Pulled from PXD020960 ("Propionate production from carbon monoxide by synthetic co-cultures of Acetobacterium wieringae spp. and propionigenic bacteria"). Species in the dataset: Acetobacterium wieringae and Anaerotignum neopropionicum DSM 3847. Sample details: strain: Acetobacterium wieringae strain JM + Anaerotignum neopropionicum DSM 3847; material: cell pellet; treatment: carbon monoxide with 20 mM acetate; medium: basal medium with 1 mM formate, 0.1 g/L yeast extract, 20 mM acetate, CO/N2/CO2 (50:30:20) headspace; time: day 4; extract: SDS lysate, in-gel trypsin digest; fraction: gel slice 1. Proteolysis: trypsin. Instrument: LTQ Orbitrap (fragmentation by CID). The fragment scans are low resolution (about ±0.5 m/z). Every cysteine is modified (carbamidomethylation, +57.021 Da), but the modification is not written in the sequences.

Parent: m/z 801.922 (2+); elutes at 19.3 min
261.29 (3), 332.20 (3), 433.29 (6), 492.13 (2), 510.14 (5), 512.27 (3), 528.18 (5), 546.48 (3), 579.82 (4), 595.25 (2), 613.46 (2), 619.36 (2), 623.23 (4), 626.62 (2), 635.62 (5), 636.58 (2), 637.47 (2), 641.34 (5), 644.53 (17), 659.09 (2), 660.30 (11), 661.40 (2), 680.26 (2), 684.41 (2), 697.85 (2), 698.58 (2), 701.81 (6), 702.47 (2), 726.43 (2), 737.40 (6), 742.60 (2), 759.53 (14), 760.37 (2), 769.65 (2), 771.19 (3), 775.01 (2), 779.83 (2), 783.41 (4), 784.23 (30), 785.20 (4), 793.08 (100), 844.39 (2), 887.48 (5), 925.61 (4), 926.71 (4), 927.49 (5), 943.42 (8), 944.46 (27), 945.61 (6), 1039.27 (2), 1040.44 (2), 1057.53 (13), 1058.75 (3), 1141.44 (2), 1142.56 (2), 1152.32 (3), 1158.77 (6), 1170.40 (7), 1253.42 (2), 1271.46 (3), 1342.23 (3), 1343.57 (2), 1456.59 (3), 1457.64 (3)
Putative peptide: EADETLGKVNITANK (99%)
Chemical formula: C67H115N19O26
Monoisotopic mass: 1601.8261 Da
Cleavages seen: 12 of 14
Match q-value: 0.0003
Organism: Acetobacterium wieringae
Stretches of unproven order: T5-L6, N10-I11
Assigned peaks: y2 = 261.29 | y3 = 332.20 | y4 = 433.29 | y11^2 = 579.82 | b6-18 = 641.34 | y12^2 = 644.53 | b6 = 659.09 | y6 = 660.30 | y6 13C = 661.40 | y13^2 = 701.81 | y14^2 = 737.40 | y7 = 759.53 | y7 13C = 760.37 | parent-18^2 = 793.08 | b8 = 844.39 | y8 = 887.48 | y9-17 = 927.49 | b9 = 943.42 | y9 = 944.46 | y9 13C = 945.61 | y10 or b10 = 1057.53 | y11 = 1158.77 | b11 = 1170.40 | b12 = 1271.46 | b14 = 1456.59 | b14 13C = 1457.64